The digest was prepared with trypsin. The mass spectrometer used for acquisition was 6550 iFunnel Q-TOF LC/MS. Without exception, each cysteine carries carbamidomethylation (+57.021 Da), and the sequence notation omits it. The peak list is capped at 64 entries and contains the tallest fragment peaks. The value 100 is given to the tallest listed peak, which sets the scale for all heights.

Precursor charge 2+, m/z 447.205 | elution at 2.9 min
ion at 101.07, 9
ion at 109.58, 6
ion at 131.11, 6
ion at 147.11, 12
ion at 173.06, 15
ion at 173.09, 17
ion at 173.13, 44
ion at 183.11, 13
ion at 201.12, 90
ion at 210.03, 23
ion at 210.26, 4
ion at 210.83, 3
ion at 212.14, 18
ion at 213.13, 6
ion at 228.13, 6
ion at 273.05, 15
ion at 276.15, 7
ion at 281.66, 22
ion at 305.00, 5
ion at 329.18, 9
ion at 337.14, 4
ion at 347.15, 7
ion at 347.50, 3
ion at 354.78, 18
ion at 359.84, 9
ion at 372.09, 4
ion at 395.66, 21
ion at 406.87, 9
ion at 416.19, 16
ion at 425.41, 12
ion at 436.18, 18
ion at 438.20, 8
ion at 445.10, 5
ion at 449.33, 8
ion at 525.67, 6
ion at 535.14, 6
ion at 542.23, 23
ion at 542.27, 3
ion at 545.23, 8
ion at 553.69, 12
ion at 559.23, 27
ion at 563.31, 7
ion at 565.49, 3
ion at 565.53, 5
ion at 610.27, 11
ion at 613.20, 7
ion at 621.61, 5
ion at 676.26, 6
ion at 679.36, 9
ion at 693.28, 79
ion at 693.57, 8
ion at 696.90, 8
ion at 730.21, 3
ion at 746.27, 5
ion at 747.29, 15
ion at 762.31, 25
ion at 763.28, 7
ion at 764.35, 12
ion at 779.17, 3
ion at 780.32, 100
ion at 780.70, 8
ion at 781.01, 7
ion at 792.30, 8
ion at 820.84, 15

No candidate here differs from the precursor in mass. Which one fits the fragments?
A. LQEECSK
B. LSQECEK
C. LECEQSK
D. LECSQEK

Option B.

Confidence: 99%
Matched peaks:
101.07	imm(Q)
147.11	y(1)
173.13	a(2)
183.11	b(2)-H2O
201.12	b(2)
276.15	y(2)
329.18	b(3)
347.15	y(5)^2
436.18	y(3)
438.20	prec-H2O^2
676.26	y(5)-NH3
693.28	y(5)
747.29	b(6)
762.31	y(6)-H2O
763.28	y(6)-NH3
780.32	y(6)